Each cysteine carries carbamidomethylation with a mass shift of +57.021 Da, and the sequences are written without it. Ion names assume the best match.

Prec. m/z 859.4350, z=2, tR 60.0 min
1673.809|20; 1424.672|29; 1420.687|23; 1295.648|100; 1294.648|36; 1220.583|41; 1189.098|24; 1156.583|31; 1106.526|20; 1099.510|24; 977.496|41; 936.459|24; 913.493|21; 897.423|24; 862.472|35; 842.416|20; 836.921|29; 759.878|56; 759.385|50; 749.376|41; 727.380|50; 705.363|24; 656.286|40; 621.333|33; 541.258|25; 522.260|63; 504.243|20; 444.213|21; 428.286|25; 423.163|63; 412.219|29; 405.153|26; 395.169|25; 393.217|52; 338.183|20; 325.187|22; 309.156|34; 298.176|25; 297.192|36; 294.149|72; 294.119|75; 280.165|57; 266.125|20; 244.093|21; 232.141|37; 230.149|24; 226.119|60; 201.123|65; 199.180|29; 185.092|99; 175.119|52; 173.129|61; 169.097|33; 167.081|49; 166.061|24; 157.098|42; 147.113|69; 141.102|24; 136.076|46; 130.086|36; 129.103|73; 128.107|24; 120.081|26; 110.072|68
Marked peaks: 147.113 y1, 294.149 y2, 393.217 y3, 522.260 y4, 621.333 y5, 862.472 y7, 977.496 y8, 1220.583 y10, 1420.687 y12, 759.385 y13^2, 201.123 b2, 298.176 b3, 129.103 y1-18, 130.086 y1-17, 230.149 y2-64, 504.243 y4-18, 1156.583 y10-64, 727.380 y13-64^2, 280.165 b3-18, 173.129 a2, 412.219 PSLN internal, 541.258 PSLNE internal, 656.286 PSLNED internal
Putative peptide: VTPSLNEDLQVEVM[Oxidation]K
Match confidence: probable, 90%
PTMs: oxidation on M14
Error: -2.9 ppm
Intensity explained: 40%
Cleavages seen: 10 of 14
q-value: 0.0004
Protein's organism: Homo sapiens
Stretches of unproven order: V1-T2, S4-L5, N6-E7, L9-Q10

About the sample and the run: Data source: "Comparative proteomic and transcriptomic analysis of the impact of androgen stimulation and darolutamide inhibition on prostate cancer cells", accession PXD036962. The biological material was derived from Homo sapiens. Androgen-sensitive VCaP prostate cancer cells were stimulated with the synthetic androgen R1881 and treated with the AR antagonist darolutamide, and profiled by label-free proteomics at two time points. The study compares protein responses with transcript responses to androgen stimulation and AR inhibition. Experimental condition: strain: VCaP; material: prostate cancer cell line. Protease used: trypsin. The peptide ions were fragmented by HCD; the mass spectrometer was Q Exactive Plus.